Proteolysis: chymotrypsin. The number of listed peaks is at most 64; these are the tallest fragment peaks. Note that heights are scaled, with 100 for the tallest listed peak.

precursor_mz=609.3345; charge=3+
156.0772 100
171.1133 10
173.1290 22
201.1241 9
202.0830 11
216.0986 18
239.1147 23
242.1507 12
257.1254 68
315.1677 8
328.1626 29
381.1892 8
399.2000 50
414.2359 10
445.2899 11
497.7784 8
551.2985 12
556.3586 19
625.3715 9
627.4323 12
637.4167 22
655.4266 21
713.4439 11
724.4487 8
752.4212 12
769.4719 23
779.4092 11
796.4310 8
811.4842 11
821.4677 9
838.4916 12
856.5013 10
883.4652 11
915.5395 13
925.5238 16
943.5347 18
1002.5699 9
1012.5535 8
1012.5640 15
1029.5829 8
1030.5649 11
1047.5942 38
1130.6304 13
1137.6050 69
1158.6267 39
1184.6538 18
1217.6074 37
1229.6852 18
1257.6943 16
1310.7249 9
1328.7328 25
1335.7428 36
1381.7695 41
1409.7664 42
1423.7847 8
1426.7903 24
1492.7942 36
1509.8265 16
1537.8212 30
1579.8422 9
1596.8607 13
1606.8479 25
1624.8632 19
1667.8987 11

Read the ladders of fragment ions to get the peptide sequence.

The precursor sits at m/z 609.3345 with charge 3+, so the neutral mass is 1824.982 Da.

In the y series, reading runs from the C-terminus and begins at water plus a proton (19.018):
y1 156.0772: +137.0594 = H
y2 257.1254: +101.0482 = T
y3 328.1626: +71.0372 = A
y4 399.2000: +71.0374 = A
y ion 796.4310: +397.2310 = an unread stretch
y ion 883.4652: +87.0342 = S
MH+ minus the last y ion: 942.52 = an unread stretch

b series, read from the N-terminus, starting from a proton (1.007):
b2 201.1241: +200.1168 = a gap, perhaps L/I + S, or T + V
b ion 556.3586: +355.2345 = an unread stretch
b ion 655.4266: +99.0680 = V
b ion 769.4719: +114.0453 = N
b ion 856.5013: +87.0294 = S
b ion 943.5347: +87.0334 = S
b ion 1030.5649: +87.0302 = S
b ion 1158.6267: +128.0618 = Q
b ion 1257.6943: +99.0676 = V
b ion 1328.7328: +71.0385 = A

From b 1328.7328, y 399.2000 and the neutral mass: 99.06 = V

Together the steps give [200.1168 Da][355.2345 Da]VNSSSQVAVAATH, with each open stretch written as its mass.

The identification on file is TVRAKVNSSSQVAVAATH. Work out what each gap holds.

200.1168 = TV (calculated 200.116)
355.2345 = RAK (calculated 355.233)
Total: 1824.981 Da calculated, 1824.982 Da from the precursor.

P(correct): 99%
Ions assigned:
mz,ion
156.0772,y1
171.1133,int VA
173.1290,a2
201.1241,b2
202.0830,int NS
216.0986,int SQ
239.1147,y2-H2O
242.1507,int AVA
257.1254,y2
315.1677,int SQV
328.1626,y3
381.1892,y4-H2O
399.2000,y4
551.2985,y6-H2O
556.3586,b5
627.4323,a6
637.4167,b6-H2O
655.4266,b6
769.4719,b7
779.4092,y8-NH3
796.4310,y8
838.4916,b8-H2O
856.5013,b8
883.4652,y9
915.5395,a9
925.5238,b9-H2O
943.5347,b9
1002.5699,a10
1012.5535,b10-H2O
1030.5649,b10
1130.6304,a11
1158.6267,b11
1257.6943,b12
1310.7249,b13-H2O
1328.7328,b13